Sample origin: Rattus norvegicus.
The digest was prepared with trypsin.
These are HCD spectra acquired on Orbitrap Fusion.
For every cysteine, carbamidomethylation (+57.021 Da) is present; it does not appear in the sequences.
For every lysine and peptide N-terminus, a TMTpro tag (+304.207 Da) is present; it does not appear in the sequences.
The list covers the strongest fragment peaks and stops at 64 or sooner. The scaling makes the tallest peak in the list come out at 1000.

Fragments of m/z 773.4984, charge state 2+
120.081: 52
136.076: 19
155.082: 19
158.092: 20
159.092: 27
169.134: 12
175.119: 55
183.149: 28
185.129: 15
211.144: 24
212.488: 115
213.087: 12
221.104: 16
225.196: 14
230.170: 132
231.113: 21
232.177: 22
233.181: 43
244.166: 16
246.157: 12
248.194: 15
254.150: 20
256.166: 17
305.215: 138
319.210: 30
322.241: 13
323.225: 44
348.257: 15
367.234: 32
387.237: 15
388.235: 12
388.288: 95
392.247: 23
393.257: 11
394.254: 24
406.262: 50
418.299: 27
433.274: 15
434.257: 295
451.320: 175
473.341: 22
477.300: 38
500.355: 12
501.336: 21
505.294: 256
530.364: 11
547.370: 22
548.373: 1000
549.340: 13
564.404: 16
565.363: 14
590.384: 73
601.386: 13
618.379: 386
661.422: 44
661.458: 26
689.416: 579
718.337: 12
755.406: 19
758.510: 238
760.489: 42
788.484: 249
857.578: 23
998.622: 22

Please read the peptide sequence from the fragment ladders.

Precursor neutral mass is 1544.982 Da (m/z 773.4984, charge state 2+).

Starting from water plus a proton (19.018), the y series reads from the C-terminus:
y1 451.320: +432.302 = K(+304.21)
y2 548.373: +97.053 = P
y3 661.458: +113.085 = L/I
y4 758.510: +97.052 = P
y5 857.578: +99.068 = V
Step from the last y ion to MH+: 688.41 = a stretch of undetermined residues

b ladder, starting at 1.007 for a proton, read from the N-terminus:
b1 434.257: +433.250 = E with the terminal +304.21
b2 505.294: +71.037 = A
b3 618.379: +113.085 = L/I
b4 689.416: +71.037 = A
b5 788.484: +99.068 = V
b7 998.622: +210.138 = perhaps L/I + P (order unknown)
Gap between the last b ion and the whole peptide (MH+, less water): 529.36 = perhaps K(+304.21) + P (order unknown)

The match is EALAVPLPK (calculated mass 1544.979 Da). Note that the steps do not separate L from I.

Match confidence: firm
Assigned peaks: internal PL-CO = 183.15, internal AL = 185.13, internal PL = 211.14, internal ALA = 256.17, cleaved tag = 305.22, a1 = 406.26, b1 = 434.26, y1 = 451.32, a2 = 477.30, b2 = 505.29, y2-H2O = 530.36, y2 = 548.37, a3 = 590.38, b3 = 618.38, a4 = 661.42, y3 = 661.46, b4 = 689.42, y4 = 758.51, a5 = 760.49, b5 = 788.48, y5 = 857.58, b7 = 998.62